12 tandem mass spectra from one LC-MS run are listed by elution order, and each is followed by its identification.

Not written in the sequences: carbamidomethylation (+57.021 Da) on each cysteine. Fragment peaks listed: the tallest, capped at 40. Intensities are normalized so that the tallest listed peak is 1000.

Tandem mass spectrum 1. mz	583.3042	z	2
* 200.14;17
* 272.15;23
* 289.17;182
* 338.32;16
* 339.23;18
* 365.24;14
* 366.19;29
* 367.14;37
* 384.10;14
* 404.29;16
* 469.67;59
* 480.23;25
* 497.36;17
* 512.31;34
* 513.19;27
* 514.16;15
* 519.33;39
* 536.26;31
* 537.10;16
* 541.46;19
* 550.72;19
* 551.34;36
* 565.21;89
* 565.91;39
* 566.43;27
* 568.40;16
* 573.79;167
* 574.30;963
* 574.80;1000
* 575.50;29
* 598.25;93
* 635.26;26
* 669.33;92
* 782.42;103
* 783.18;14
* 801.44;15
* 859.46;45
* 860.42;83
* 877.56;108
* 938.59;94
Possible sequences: {"QVGVLAGHDNR": "99%"}
Theoretical neutral mass: 1164.6000 Da
Mass error: -5.2 ppm
Protein's organism: Prymnesium parvum
Order not fixed by the main ion series: G3-V4, G7-D9, N10-R11
Annotated peaks: 289.17 -> y(2), 598.25 -> y(5), 669.33 -> y(6), 782.42 -> y(7), 938.59 -> y(9), 469.67 -> y(9)++, 519.33 -> y(10)++, 497.36 -> b(5), 568.40 -> b(6), 877.56 -> b(9), 272.15 -> y(2)-NH3, 366.19 -> b(4)-H2O, 367.14 -> b(4)-NH3, 480.23 -> b(5)-NH3, 551.34 -> b(6)-NH3, 859.46 -> b(9)-H2O, 860.42 -> b(9)-NH3, 200.14 -> a(2), 574.80 -> p-H2O++

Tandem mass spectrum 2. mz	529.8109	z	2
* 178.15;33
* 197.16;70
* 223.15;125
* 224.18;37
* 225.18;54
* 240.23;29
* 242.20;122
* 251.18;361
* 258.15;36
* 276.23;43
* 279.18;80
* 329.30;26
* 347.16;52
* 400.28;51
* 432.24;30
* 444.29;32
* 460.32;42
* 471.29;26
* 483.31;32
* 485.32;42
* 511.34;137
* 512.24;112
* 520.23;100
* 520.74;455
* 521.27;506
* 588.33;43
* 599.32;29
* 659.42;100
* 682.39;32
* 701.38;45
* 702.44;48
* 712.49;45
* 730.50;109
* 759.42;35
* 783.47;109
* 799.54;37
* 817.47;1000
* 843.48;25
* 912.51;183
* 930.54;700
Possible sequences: {"KLSAAQLAEK": "99%"}
Theoretical neutral mass: 1057.6132 Da
Mass error: -5.6 ppm
Protein's organism: Prymnesium parvum
Order not fixed by the main ion series: none
Annotated peaks: 276.23 -> y(2), 347.16 -> y(3), 460.32 -> y(4), 588.33 -> y(5), 659.42 -> y(6), 730.50 -> y(7), 817.47 -> y(8), 930.54 -> y(9), 242.20 -> b(2), 400.28 -> b(4), 471.29 -> b(5), 599.32 -> b(6), 783.47 -> b(8), 912.51 -> b(9), 258.15 -> y(2)-H2O, 799.54 -> y(8)-H2O, 225.18 -> b(2)-NH3, 521.27 -> p-H2O++

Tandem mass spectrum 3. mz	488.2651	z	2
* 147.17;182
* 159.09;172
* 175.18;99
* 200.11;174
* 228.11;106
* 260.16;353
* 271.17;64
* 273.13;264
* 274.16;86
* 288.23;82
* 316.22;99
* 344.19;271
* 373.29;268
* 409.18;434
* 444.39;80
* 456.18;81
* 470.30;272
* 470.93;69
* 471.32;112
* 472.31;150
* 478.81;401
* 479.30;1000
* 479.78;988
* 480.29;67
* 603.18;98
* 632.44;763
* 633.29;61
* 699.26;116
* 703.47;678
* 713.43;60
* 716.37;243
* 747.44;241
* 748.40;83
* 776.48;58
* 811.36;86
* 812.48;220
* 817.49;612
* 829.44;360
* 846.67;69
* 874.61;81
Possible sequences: {"TGNACVIIK": "99%"}
Theoretical neutral mass: 974.5219 Da
Mass error: -6.4 ppm
Protein's organism: Prymnesium parvum
Order not fixed by the main ion series: none
Annotated peaks: 147.17 -> y(1), 260.16 -> y(2), 373.29 -> y(3), 472.31 -> y(4), 632.44 -> y(5), 703.47 -> y(6), 817.49 -> y(7), 409.18 -> y(7)++, 874.61 -> y(8), 159.09 -> b(2), 273.13 -> b(3), 344.19 -> b(4), 603.18 -> b(6), 716.37 -> b(7), 829.44 -> b(8), 699.26 -> b(7)-NH3, 811.36 -> b(8)-H2O, 812.48 -> b(8)-NH3, 316.22 -> a(4), 479.30 -> p-H2O++, 633.29 -> y(5) isotope

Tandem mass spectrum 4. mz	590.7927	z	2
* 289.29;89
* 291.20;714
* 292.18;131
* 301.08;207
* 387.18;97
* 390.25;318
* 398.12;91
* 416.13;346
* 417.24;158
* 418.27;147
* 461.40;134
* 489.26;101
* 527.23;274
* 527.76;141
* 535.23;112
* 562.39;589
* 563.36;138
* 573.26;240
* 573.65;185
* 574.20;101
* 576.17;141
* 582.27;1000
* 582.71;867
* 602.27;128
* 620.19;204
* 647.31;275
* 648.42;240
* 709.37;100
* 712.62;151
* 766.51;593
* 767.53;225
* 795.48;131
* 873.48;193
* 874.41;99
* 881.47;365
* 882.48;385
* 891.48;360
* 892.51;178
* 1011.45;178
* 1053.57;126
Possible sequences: {"VAESFASAEAAK": "99%"}
Theoretical neutral mass: 1179.5772 Da
Mass error: -5.3 ppm
Protein's organism: Prymnesium parvum
Order not fixed by the main ion series: V1-E3, A8-E9, A10-K12
Annotated peaks: 289.29 -> y(3), 489.26 -> y(5), 576.17 -> y(6), 647.31 -> y(7), 881.47 -> y(9), 387.18 -> b(4), 582.71 -> p-NH3++

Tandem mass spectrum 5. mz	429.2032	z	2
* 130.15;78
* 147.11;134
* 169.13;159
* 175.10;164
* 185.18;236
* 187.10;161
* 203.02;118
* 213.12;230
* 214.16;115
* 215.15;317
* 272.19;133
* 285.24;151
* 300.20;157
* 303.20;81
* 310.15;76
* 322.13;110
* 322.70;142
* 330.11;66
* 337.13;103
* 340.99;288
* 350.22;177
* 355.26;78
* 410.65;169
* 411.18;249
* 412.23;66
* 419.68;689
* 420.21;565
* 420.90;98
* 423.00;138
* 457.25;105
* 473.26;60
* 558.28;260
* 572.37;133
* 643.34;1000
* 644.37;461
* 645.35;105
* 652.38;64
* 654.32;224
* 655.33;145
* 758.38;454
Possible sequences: {"VDDAFYK": "99%"}
Theoretical neutral mass: 856.3967 Da
Mass error: -5.6 ppm
Order not fixed by the main ion series: none
Annotated peaks: 147.11 -> y(1), 310.15 -> y(2), 457.25 -> y(3), 643.34 -> y(5), 322.13 -> y(5)++, 758.38 -> y(6), 215.15 -> b(2), 330.11 -> b(3), 130.15 -> y(1)-NH3, 187.10 -> a(2), 420.21 -> p-H2O++, 644.37 -> y(5) isotope

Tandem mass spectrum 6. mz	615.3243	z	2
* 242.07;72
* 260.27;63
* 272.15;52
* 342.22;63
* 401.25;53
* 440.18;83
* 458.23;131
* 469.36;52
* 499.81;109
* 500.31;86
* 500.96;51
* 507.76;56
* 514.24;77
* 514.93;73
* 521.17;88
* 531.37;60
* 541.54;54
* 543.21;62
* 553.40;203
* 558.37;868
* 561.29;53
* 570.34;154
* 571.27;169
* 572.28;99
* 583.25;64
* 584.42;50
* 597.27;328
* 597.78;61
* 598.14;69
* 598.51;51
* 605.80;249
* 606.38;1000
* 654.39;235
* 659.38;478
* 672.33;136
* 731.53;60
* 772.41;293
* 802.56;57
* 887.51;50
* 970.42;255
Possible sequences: {"IGTGELTPANTR": "90%"}
Theoretical neutral mass: 1228.6412 Da
Mass error: -5.8 ppm
Protein's organism: Prymnesium parvum
Order not fixed by the main ion series: I1-T3, G4-E5, P8-R12
Annotated peaks: 558.37 -> y(5), 659.38 -> y(6), 772.41 -> y(7), 272.15 -> b(3), 458.23 -> b(5), 571.27 -> b(6), 672.33 -> b(7), 440.18 -> b(5)-H2O, 553.40 -> b(6)-H2O, 654.39 -> b(7)-H2O, 543.21 -> a(6), 606.38 -> p-H2O++

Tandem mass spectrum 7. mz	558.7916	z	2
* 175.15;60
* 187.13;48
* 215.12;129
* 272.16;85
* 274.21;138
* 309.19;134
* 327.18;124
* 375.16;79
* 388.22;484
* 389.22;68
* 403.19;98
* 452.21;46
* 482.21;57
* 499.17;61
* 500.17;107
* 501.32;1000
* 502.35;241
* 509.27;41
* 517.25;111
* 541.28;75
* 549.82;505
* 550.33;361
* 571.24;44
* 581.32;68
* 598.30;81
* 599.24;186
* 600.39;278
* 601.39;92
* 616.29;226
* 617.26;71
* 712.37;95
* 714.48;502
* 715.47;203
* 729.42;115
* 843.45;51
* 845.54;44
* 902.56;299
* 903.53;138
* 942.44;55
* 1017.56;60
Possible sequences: {"VDGMNVLNVR": "99%"}
Theoretical neutral mass: 1115.5757 Da
Mass error: -6.3 ppm
Protein's organism: Prymnesium parvum
Order not fixed by the main ion series: none
Annotated peaks: 175.15 -> y(1), 274.21 -> y(2), 388.22 -> y(3), 501.32 -> y(4), 600.39 -> y(5), 714.48 -> y(6), 845.54 -> y(7), 902.56 -> y(8), 1017.56 -> y(9), 509.27 -> y(9)++, 215.12 -> b(2), 272.16 -> b(3), 403.19 -> b(4), 517.25 -> b(5), 616.29 -> b(6), 729.42 -> b(7), 843.45 -> b(8), 942.44 -> b(9), 499.17 -> b(5)-H2O, 500.17 -> b(5)-NH3, 598.30 -> b(6)-H2O, 599.24 -> b(6)-NH3, 712.37 -> b(7)-NH3, 187.13 -> a(2), 375.16 -> a(4), 549.82 -> p-H2O++, 389.22 -> y(3) isotope, 502.35 -> y(4) isotope, 601.39 -> y(5) isotope, 617.26 -> b(6) isotope, 715.47 -> y(6) isotope, 903.53 -> y(8) isotope

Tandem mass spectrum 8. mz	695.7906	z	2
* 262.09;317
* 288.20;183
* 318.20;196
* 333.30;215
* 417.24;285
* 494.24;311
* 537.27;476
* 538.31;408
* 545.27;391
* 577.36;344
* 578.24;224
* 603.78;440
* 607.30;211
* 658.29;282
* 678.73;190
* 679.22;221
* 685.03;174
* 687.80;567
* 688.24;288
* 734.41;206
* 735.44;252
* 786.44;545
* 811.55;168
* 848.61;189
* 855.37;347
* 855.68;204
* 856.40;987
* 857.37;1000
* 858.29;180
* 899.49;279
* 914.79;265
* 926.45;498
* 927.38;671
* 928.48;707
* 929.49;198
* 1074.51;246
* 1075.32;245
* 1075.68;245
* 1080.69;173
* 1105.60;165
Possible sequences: {"ADMFAYDDSIDK": "90%"}
Theoretical neutral mass: 1389.5758 Da
Mass error: -6.6 ppm
Protein's organism: Prymnesium parvum
Order not fixed by the main ion series: A1-M3, Y6-D7, D8-I10, D11-K12
Annotated peaks: 262.09 -> y(2), 577.36 -> y(5), 855.37 -> y(7), 926.45 -> y(8), 537.27 -> y(9)++, 318.20 -> b(3)

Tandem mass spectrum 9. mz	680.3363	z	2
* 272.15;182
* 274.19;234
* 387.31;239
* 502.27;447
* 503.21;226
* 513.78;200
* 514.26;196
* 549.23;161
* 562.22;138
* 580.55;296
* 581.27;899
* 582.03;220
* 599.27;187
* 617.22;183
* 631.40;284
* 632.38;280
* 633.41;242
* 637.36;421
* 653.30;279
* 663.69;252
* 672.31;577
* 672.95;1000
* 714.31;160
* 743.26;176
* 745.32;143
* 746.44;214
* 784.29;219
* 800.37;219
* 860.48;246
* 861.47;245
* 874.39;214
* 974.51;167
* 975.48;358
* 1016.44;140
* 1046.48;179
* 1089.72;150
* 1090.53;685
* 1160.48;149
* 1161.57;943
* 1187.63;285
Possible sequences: {"SLADNDLEDLVR": "99%"}
Theoretical neutral mass: 1358.6678 Da
Mass error: -7.1 ppm
Protein's organism: Prymnesium parvum
Order not fixed by the main ion series: S1-L2, D4-L7, D9-L10, V11-R12
Annotated peaks: 274.19 -> y(2), 502.27 -> y(4), 631.40 -> y(5), 580.55 -> y(10)++, 272.15 -> b(3), 599.27 -> b(6)-NH3, 387.31 -> y(3) or b(4), 672.31 -> p-NH3++

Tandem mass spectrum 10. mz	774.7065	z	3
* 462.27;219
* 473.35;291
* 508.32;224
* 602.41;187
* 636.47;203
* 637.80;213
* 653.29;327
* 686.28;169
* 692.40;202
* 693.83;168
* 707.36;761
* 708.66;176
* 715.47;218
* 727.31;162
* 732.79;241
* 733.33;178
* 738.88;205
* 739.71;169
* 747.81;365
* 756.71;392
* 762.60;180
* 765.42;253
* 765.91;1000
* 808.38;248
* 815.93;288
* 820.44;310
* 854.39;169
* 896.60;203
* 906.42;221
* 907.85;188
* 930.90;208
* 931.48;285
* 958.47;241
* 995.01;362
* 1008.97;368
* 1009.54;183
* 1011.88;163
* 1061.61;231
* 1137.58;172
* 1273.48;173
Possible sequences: {"AAYGVDDPHYAITQLAQTTMR": "90%"}
Theoretical neutral mass: 2321.1110 Da
Mass error: -5.7 ppm
Protein's organism: Prymnesium parvum
Order not fixed by the main ion series: A1-V5, P8-I12, T13-Q14, T19-R21
Annotated peaks: 508.32 -> y(4), 636.47 -> y(5), 707.36 -> y(6), 820.44 -> y(7), 815.93 -> y(14)++, 930.90 -> y(16)++, 462.27 -> b(5), 692.40 -> b(7), 1273.48 -> b(12), 808.38 -> b(15)++, 907.85 -> b(17)++, 958.47 -> b(18)++, 1008.97 -> b(19)++ or y(18)++

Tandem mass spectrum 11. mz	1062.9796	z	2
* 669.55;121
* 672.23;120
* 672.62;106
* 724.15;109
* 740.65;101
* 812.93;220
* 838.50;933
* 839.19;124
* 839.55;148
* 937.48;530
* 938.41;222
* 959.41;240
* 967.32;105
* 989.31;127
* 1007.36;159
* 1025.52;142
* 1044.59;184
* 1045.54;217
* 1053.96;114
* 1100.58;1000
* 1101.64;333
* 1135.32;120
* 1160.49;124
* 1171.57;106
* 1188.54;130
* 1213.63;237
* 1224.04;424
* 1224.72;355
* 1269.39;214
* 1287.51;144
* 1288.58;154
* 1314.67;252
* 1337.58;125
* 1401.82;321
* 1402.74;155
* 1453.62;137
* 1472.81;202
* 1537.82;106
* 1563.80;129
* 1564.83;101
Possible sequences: {"YDGDSDASTLYVGYEALASK": "90%"}
Theoretical neutral mass: 2123.9535 Da
Mass error: -4.2 ppm
Protein's organism: Prymnesium parvum
Order not fixed by the main ion series: Y1-D6, G13-K20
Annotated peaks: 838.50 -> y(8), 937.48 -> y(9), 1100.58 -> y(10), 1213.63 -> y(11), 1314.67 -> y(12), 1401.82 -> y(13), 1472.81 -> y(14), 724.15 -> b(7), 1025.52 -> b(10), 1188.54 -> b(11), 1287.51 -> b(12), 1007.36 -> b(10)-H2O, 1160.49 -> a(11), 1053.96 -> p-H2O++, 938.41 -> y(9) isotope, 1101.64 -> y(10) isotope, 1402.74 -> y(13) isotope

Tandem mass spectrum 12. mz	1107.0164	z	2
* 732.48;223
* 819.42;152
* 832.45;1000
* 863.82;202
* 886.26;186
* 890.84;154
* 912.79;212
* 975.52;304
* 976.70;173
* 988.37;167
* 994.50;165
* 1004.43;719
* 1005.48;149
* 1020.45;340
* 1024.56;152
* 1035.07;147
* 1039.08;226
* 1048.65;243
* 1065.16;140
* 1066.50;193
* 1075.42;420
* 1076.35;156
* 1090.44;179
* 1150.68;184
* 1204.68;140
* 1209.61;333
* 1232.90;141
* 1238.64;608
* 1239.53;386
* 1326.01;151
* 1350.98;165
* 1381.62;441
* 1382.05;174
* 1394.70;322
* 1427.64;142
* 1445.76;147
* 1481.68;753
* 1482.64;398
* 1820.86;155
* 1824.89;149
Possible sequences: {"CIDPFVSGVYAGDPQTLSMR": "90%"}
Theoretical neutral mass: 2212.0293 Da
Mass error: -5.0 ppm
Protein's organism: Prymnesium parvum
Order not fixed by the main ion series: C1-D3, P4-V6, G8-V9, G12-D13, P14-L17, S18-R20
Annotated peaks: 832.45 -> y(7), 1004.43 -> y(9), 1075.42 -> y(10), 1238.64 -> y(11), 1394.70 -> y(13), 1481.68 -> y(14), 1824.89 -> y(17), 819.42 -> b(7), 975.52 -> b(9), 1209.61 -> b(11), 1381.62 -> b(13), 1820.86 -> b(17), 732.48 -> b(6) or y(14)-H2O++, 976.70 -> b(9) isotope, 1005.48 -> y(9) isotope, 1076.35 -> y(10) isotope, 1239.53 -> y(11) isotope, 1482.64 -> y(14) isotope

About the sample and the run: The biological material was derived from Prymnesium parvum. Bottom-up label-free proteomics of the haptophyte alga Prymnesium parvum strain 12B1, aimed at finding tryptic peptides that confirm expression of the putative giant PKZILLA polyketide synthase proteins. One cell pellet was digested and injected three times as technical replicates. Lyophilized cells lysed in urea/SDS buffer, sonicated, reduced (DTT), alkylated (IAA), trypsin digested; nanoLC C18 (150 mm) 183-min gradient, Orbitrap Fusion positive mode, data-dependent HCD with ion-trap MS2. Sample details: strain: 12B1; material: lyophilized cell pellet; extract: tryptic peptides (urea/SDS lysate). Proteolysis: trypsin. Fragmentation: CID; instrument: Orbitrap Fusion. MS2 resolution: low (0.5 m/z tolerance).